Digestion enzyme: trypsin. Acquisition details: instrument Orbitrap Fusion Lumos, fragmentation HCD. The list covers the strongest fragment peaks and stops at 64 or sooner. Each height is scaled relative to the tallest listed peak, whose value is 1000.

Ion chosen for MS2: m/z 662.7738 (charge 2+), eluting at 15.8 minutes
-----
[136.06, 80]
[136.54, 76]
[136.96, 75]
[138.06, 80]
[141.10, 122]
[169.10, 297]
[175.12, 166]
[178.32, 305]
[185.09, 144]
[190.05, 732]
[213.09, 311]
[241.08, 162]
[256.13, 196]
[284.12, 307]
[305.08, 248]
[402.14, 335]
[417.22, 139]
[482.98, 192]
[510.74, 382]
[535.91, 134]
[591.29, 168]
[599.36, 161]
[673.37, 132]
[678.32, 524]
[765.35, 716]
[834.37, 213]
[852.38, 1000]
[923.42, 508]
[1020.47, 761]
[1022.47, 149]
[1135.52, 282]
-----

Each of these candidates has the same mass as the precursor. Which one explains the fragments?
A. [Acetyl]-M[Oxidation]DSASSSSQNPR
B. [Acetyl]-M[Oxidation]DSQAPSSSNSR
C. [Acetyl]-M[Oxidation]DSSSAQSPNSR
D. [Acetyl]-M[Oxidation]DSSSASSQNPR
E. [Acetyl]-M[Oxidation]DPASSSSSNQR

Candidate E. Ion matches (b and y): 5 for A, 5 for B, 5 for C, 5 for D and 12 for E.

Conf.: 0.99
Ion assignments: y1 = 175.12, y3 = 417.22, y5 = 591.29, y6 = 678.32, y7 = 765.35, y8 = 852.38, y9 = 923.42, y10 = 1020.47, y10++ = 510.74, b1 = 190.05, b2 = 305.08, b3 = 402.14, y8-H2O = 834.37, b2-CH4SO = 241.08, internal PA-CO = 141.10, internal PA = 169.10, internal DP-CO = 185.09, internal DP = 213.09, internal PAS = 256.13, internal DPA = 284.12